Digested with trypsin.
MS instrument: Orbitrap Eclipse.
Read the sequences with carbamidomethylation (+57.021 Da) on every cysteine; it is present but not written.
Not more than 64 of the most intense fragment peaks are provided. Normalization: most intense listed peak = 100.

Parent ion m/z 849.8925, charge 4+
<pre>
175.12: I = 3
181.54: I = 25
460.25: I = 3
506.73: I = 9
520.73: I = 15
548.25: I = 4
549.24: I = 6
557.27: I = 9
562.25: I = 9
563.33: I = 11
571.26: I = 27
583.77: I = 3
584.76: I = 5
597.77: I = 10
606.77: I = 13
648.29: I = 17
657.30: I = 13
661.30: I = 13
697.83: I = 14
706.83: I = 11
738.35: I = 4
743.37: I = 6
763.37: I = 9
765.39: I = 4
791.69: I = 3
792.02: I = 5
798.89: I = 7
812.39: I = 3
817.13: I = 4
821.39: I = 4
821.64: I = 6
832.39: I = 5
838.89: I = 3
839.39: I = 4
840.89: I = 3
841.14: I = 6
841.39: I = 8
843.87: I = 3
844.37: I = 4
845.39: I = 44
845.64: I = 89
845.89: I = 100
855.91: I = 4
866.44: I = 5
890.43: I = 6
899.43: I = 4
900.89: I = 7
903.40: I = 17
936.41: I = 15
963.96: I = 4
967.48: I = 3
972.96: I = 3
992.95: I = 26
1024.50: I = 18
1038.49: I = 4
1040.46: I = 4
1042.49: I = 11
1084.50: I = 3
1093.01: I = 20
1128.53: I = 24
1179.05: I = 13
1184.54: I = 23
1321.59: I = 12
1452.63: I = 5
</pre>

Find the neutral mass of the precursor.
Neutral mass: 3395.541 Da; formula: (m/z − 1.00728) × 4.

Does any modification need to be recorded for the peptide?
Yes (deamidation on N5).

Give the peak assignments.
y1 = 175.12, b9++ = 520.73, b5 = 557.27, b10-H2O++ = 562.25, y4 = 563.33, b10++ = 571.26, y10-H2O++ = 583.77, b11-H2O++ = 597.77, b11++ = 606.77, b12-H2O++ = 648.29, b12++ = 657.30, y11++ = 661.30, b13-H2O++ = 697.83, b13++ = 706.83, b20+++ = 738.35, b7 = 743.37, b14++ = 763.37, y6 = 765.39, b21+++ = 791.69, b21+++ M+1 = 792.02, b15++ = 798.89, y14++ = 843.87, b23+++ = 844.37, prec-H2O++++ = 845.39, prec-NH3++++ = 845.64, prec-NH3++++ M+1 = 845.89, b16++ = 855.91, y7 = 866.44, b17-H2O++ = 890.43, b17++ = 899.43, y15++ = 900.89, b8 = 903.40, y16++ = 936.41, b18-H2O++ = 963.96, y8 = 967.48, b18++ = 972.96, y17++ = 992.95, y9 = 1024.50, b19++ = 1038.49, b9 = 1040.46, y18++ = 1042.49, y19-NH3++ = 1084.50, y19++ = 1093.01, y20++ = 1128.53, y21++ = 1179.05, y10 = 1184.54, y11 = 1321.59, y12 = 1452.63

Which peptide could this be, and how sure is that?
1) DAVRN(+0.98)SVCHTATVIANSFMHCGTTSDQFLR - fairly confident

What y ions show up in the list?
y1, y4, y6, y7, y8, y9, y10, y11, y12, y14, y15, y16, y17, y18, y19, y20 and y21.